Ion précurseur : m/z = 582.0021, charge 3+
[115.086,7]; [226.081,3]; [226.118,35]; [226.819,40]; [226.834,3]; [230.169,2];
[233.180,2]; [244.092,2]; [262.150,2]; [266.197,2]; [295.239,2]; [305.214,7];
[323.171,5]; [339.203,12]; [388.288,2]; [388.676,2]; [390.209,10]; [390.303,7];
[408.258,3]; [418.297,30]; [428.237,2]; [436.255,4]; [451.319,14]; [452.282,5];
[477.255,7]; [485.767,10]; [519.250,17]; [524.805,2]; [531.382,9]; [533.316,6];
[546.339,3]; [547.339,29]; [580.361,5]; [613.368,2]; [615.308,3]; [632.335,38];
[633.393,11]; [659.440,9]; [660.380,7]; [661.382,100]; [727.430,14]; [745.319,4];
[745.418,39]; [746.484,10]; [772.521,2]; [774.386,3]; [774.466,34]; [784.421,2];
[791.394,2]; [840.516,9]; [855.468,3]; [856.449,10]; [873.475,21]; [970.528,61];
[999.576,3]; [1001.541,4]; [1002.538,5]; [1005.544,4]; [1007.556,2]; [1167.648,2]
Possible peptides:
  [TMTpro]-IENIPQILEQSR [99%]
Modifications: a TMTpro tag on the N-terminus
Elemental formula: C70[13C]7H131N19[15N]2O24
Monoisotopic mass: 1742.9851 Da
Protein match: CheW2 protein (cheW2, Q6MJF0)
Neutral mass: 1742.984 Da
Labelled peaks:
  226.08 internal-EN-H2O
  226.12 internal-PQ
  244.09 internal-EN
  262.15 y2+
  305.21 whole tag
  339.20 internal-IPQ
  390.21 y3+
  390.30 a1+
  418.30 b1+
  428.24 y7-H2O++
  452.28 internal-IPQI
  477.26 y8-NH3++
  485.77 y8++
  519.25 y4+
  547.34 b2+
  615.31 y5-NH3+
  632.34 y5+
  633.39 a3+
  661.38 b3+
  745.42 y6+
  774.47 b4+
  855.47 y7-H2O+
  856.45 y7-NH3+
  873.48 y7+
  970.53 y8+
  999.58 b6+

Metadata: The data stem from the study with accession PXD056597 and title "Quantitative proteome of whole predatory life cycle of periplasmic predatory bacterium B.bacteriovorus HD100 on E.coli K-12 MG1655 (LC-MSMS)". Organism(s): Bdellovibrio bacteriovorus HD100. Sample conditions: strain: HD100 and K-12 MG1655; material: cell pellet; genotype: wild type; medium: Ca/HEPES buffer. Enzyme used for proteolysis: trypsin. Spectra from Orbitrap Fusion Lumos.